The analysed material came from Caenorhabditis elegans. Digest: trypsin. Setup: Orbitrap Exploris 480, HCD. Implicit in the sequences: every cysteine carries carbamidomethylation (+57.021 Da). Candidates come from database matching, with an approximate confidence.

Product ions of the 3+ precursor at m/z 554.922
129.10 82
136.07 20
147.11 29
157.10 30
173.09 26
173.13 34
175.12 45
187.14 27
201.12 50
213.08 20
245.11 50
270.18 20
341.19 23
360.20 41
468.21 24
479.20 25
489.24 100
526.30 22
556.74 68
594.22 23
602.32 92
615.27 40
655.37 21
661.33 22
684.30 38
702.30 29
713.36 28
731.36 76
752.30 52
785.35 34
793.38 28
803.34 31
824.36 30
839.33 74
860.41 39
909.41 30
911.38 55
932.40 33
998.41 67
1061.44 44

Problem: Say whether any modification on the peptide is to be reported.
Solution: None.

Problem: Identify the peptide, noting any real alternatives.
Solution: EREAESTEELENAR, secure

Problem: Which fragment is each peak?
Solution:
y1: 175.12
y3: 360.20
y4: 489.24
y5: 602.32
y6: 731.36
y7: 860.41
b5: 615.27
b6: 702.30
b7: 803.34
b8: 932.40
b9: 1061.44
y6-H2O: 713.36
b6-H2O: 684.30
b7-H2O: 785.35

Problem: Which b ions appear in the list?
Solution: b5, b6, b7, b8 and b9.